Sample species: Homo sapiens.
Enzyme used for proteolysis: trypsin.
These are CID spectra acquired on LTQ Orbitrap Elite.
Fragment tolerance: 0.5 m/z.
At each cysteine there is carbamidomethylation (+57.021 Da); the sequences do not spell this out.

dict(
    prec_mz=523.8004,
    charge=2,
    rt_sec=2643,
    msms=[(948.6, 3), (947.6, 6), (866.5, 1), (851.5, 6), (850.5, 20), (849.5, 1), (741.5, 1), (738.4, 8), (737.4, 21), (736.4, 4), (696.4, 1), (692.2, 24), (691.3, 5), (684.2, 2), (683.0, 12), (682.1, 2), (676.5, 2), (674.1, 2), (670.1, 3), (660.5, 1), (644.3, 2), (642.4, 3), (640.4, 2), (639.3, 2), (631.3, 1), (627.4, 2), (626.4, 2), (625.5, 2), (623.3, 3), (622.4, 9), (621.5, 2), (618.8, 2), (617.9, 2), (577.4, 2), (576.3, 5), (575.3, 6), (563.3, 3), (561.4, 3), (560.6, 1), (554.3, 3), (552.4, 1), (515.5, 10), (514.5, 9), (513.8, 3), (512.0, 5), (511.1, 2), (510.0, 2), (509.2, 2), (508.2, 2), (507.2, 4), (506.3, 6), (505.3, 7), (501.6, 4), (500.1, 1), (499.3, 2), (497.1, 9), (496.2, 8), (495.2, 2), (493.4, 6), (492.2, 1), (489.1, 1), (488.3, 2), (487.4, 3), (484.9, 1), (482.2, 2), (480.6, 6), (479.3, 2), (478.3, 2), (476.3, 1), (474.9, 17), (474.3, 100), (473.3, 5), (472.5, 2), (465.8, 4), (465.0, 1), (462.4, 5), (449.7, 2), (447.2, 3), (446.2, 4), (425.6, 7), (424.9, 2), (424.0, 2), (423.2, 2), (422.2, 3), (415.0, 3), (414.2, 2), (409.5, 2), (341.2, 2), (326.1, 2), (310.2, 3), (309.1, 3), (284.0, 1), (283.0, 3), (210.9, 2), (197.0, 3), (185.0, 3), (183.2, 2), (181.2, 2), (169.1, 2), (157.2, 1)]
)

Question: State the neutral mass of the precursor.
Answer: That works out to 1045.586 Da: (m/z − 1.00728) × 2.

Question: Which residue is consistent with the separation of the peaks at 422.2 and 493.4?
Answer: Peak-to-peak difference 71.2; matches alanine (A), residue mass 71.0.

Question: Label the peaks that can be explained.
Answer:
- y3 +LQR(+6), 422.2
- y4 +A, 493.4
- y5 +E, 622.4
- y6 +D, 737.4
- y7 +L, 850.5
- y8 +P, 947.6
- y8++, 474.3
- b5, 554.3
- precursor-H2O++, 514.5
- y5 isotope, 623.3
- y7 isotope, 851.5
- y8 isotope, 948.6

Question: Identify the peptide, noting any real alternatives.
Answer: VPLDEALQR(+6) - very strong, 99%